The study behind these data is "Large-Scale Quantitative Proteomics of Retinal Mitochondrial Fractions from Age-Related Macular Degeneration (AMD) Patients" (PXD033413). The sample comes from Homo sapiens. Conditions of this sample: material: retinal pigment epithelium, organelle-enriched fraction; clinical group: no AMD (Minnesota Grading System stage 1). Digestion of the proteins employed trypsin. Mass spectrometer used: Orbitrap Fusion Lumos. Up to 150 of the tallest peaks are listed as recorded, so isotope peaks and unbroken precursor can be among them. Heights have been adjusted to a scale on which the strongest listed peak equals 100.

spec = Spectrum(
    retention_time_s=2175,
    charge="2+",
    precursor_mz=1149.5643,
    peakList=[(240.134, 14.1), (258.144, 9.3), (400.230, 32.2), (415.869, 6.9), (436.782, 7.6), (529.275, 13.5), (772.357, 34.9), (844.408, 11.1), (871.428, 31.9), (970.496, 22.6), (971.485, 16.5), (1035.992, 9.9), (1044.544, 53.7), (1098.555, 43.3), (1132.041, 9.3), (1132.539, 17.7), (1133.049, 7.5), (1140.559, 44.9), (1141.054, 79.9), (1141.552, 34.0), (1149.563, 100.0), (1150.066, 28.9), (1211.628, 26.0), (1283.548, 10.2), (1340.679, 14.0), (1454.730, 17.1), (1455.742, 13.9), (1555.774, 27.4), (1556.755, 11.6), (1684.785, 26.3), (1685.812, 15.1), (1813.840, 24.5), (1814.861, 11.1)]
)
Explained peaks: 240.134: internal EK-18, 258.144: internal EK, 400.230: y3, 529.275: y4, 772.357: y6, 844.408: b7, 871.428: y7, 970.496: y8, 971.485: y16^2, 1035.992: y17^2, 1098.555: y9, 1140.559: precursor-18^2, 1141.054: precursor-17^2, 1141.552: precursor-17^2+i, 1149.563: precursor^2, 1150.066: precursor^2+i, 1211.628: y10, 1340.679: y11, 1454.730: y12, 1455.742: y12+i, 1555.774: y13, 1684.785: y14, 1813.840: y15
Match: QVEKEETNEIQVVNEEPQR [99%]
Monoisotopic mass: 2297.1135 Da
Precursor error: +0.2 ppm
Bonds covered: 14 of 18
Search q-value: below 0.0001
From protein: Golgi membrane protein 1 (GOLM1, Q8NBJ4)
Location: 249-267